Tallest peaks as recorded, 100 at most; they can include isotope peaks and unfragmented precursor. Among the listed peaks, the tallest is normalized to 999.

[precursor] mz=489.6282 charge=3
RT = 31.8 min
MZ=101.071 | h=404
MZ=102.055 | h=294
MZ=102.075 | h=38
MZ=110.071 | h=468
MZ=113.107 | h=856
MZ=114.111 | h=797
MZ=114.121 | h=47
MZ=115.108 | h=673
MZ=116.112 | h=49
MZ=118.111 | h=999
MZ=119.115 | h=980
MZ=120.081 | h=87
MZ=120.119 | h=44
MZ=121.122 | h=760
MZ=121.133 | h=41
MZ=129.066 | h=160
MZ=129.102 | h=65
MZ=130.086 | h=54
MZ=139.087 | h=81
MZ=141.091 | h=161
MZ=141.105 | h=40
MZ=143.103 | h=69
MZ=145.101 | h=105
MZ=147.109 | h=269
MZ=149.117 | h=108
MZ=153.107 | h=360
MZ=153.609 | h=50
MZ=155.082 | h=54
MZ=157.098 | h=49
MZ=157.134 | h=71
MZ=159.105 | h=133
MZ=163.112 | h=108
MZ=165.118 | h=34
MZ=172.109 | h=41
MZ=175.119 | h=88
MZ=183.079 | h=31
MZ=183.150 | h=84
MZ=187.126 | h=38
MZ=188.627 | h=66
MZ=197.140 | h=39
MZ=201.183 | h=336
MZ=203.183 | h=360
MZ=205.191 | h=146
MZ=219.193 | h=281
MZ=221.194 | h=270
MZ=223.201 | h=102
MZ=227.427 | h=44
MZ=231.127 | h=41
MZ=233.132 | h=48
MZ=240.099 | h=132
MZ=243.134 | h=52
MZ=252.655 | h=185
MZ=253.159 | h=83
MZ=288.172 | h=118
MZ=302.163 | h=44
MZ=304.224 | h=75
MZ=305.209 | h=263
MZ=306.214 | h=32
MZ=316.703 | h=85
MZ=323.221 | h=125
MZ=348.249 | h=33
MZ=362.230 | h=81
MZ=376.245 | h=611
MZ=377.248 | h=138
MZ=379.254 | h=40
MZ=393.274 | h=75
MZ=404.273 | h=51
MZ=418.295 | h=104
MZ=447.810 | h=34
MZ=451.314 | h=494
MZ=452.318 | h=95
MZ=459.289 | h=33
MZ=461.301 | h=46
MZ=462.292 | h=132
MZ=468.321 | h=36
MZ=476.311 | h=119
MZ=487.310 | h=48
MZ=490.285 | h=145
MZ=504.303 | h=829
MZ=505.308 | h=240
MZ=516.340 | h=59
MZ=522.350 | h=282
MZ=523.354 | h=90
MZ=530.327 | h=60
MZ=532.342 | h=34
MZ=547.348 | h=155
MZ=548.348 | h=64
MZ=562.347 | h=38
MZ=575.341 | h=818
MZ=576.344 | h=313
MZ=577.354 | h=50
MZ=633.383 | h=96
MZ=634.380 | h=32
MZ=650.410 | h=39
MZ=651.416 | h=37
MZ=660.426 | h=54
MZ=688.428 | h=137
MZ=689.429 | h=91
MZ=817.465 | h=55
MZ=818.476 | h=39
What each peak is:
mz,ion
118.111,reporter
119.115,reporter
113.107,reporter
504.303,b2
575.341,b3
114.111,reporter
121.122,reporter
115.108,reporter
376.245,b1
451.314,y1
101.071,immonium Q
576.344,b3 isotope
102.055,immonium E
522.350,y2
305.209,cleaved tag
505.308,b2 isotope
547.348,a3
377.248,b1 isotope
688.428,b4
476.311,a2
633.383,y3-NH3
452.318,y1 isotope
689.429,b4 isotope
523.354,y2 isotope
548.348,a3 isotope
817.465,b5
660.426,a4
116.112,reporter
114.121,reporter
120.119,reporter
650.410,y3
102.075,immonium Q isotope
348.249,a1
306.214,cleaved tag isotope
Peptide matches:
1. (+304.21)-AQALEQAK(+304.21) | 99%
Mods: an iTRAQ 8-plex tag on the N-terminus and an iTRAQ 8-plex tag on K8; Molecular formula: C50[13C]14H111N17[15N]2O19; Calculated mass: 1465.8714 Da; Matched intensity: 62%; Bond coverage: 7 of 7; Residues the ladder does not order: none

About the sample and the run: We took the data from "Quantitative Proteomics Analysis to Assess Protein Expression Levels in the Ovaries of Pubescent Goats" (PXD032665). The sample was obtained from Capra hircus. The sample: strain: Anhui white goat; material: ovary; itraq mix: prepubertal and pubertal ovaries. The sample was digested using trypsin. Data were collected on Q Exactive HF.